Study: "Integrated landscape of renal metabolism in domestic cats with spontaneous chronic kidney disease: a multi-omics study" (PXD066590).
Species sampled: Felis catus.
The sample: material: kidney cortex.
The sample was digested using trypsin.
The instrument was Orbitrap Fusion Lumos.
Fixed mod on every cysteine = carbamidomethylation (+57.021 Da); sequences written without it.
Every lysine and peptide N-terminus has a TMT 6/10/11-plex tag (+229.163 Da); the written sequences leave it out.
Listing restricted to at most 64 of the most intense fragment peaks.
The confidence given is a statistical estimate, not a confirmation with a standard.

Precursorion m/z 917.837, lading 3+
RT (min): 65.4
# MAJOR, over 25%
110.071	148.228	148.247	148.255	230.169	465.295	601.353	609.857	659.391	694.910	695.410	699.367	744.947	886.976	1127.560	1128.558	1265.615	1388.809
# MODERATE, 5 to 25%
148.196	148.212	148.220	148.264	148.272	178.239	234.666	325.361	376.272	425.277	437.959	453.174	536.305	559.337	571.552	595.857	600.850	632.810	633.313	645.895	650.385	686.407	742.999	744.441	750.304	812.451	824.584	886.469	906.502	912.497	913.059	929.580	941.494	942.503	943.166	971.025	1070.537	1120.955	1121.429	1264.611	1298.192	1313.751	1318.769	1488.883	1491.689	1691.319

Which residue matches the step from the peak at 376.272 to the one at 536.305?
Measured gap 160.033 versus residue mass 160.031: a match to cysteine (C) with carbamidomethylation.

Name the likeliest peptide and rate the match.
- KNLDSTTVAVHGEEIYCK (0.99)

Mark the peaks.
{"376.272": "y1", "536.305": "y2", "699.367": "y3", "812.451": "y4", "941.494": "y5", "1070.537": "y6", "1127.560": "y7", "1264.611": "y8", "632.810": "y8++", "929.580": "b4", "465.295": "b4++", "559.337": "b6++", "609.857": "b7++", "659.391": "b8++", "1388.809": "b9", "694.910": "b9++", "744.441": "b10++", "600.850": "b7-H2O++", "650.385": "b8-H2O++", "453.174": "internal HGEE", "110.071": "Imm-H", "230.169": "tag ion", "633.313": "y8++ isotope", "744.947": "b10++ isotope", "942.503": "y5 isotope", "1128.558": "y7 isotope"}

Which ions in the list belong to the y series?
y1, y2, y3, y4, y5, y6, y7 and y8.

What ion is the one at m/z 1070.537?
The peak at m/z 1070.537 is y6: the last 6 residues (EEIYCK), charge 1+.